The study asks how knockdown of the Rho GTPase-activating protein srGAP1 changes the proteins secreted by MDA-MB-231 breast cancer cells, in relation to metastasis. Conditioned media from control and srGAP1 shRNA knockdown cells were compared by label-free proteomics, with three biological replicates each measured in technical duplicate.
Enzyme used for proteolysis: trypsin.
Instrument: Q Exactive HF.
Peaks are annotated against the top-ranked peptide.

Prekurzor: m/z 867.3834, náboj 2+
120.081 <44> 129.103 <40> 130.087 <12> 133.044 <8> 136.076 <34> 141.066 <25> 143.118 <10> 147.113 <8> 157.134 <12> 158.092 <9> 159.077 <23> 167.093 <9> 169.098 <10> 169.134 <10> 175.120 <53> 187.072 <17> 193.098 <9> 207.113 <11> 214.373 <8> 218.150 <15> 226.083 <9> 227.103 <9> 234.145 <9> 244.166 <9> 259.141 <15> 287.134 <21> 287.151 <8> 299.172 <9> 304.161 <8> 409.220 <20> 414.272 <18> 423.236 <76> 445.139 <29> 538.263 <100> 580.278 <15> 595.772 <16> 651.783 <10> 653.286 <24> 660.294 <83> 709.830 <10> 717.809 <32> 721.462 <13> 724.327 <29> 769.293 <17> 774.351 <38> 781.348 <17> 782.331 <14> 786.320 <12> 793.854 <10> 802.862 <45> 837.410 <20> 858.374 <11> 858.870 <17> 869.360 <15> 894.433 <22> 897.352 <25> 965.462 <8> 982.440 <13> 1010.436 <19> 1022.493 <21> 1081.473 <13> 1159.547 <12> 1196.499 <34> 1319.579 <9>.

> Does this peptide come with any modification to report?
Yes, list carbamidomethylation on C5 and carbamidomethylation on H6.

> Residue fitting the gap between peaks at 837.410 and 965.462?
gap=128.052; residue=glutamine (Q); residue mass=128.059

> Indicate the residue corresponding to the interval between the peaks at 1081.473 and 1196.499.
The gap is 115.026, which matches aspartate (D), residue mass 115.027.

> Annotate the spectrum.
immonium F (120.081), immonium C(cam) (133.044), a2 (159.077), b2 (187.072), y2-NH3 (287.134), y2 (304.161), y4 (538.263), y9^2+ (580.278), y10-NH3^2+ (651.783), y5 (653.286), y10^2+ (660.294), y11^2+ (717.809), y6 (724.327), b6 (769.293), y12^2+ (774.351), b13^2+ (793.854), y7 (837.410), precursor-H2O^2+ (858.374), precursor-NH3^2+ (858.870), a7 (869.360), b7 (897.352), y8 (965.462), a8 (982.440), b8 (1010.436), b9 (1081.473), y9 (1159.547), b10 (1196.499), y10 (1319.579)

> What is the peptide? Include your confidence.
GELDC(cam)H(cam)QLADSFRE
Posterior probability: 90%
Alternatives: none